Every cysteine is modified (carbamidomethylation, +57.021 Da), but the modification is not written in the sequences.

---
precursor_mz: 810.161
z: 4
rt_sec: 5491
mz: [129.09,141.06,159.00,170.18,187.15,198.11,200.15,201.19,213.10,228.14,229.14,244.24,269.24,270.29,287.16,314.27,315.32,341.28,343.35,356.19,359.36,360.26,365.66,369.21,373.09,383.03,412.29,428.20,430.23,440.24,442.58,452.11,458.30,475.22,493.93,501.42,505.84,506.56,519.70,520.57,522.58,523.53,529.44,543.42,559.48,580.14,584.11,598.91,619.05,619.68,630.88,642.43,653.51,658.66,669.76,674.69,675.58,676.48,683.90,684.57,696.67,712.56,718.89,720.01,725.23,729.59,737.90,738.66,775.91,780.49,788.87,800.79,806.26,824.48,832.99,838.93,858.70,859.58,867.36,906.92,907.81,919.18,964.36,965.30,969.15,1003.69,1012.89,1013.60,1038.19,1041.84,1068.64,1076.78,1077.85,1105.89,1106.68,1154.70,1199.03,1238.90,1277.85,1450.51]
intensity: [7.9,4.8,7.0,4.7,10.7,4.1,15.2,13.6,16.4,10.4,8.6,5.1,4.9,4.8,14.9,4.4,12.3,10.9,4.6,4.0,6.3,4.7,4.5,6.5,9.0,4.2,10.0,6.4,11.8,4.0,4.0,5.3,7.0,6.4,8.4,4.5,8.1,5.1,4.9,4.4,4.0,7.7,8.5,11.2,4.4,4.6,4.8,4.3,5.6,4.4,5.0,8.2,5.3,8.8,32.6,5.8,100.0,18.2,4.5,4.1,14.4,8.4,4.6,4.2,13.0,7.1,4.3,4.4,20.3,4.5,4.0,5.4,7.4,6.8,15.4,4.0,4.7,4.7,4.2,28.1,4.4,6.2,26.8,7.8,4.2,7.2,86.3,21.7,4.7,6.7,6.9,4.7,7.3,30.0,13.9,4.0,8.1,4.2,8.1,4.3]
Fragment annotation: 359.36 -> y3, 493.93 -> y9^2, 725.23 -> y13^2, 775.91 -> y14^2, 832.99 -> y15^2, 906.92 -> y16^2, 964.36 -> y17^2, 1012.89 -> y18^2, 675.58 -> y18^3, 1105.89 -> y20^2, 1199.03 -> y22^2, 159.00 -> b2, 315.32 -> b4, 430.23 -> b5, 529.44 -> b6, 642.43 -> b7, 543.42 -> b12^2, 341.28 -> y3-H2O, 141.06 -> b2-H2O, 198.11 -> b3-H2O, 412.29 -> b5-H2O, 287.16 -> a4, 669.76 -> y18-H2O^3 or y18-NH3^3
Possible identities: {"ASGVDVISLSVGEPDFDTPDHIKEAAIDAIR": "99%"}
Molecular formula: C141H225N37O50; Calculated mass: 3236.6201 Da; Intensity explained: 49%; Bond coverage: 16 of 30; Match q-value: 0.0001; Order not shown by the fragments: A1-S2, G3-V4, S8-L9, S10-V11, P19-I22, K23-D28, A29-R31

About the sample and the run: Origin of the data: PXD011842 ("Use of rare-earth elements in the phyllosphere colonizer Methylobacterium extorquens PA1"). The sample was sourced from Methylorubrum extorquens PA1. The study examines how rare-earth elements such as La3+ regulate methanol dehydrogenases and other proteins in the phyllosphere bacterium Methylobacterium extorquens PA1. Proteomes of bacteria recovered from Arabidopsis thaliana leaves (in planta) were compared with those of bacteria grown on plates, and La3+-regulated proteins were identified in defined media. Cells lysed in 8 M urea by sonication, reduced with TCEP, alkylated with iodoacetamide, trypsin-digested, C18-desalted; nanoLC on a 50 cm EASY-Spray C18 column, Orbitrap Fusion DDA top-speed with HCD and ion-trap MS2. Experimental condition: strain: PA1; material: bacterial cells. Protease used: trypsin. Fragmentation: HCD; instrument: Orbitrap Fusion. The fragment scans are low resolution (about ±0.5 m/z).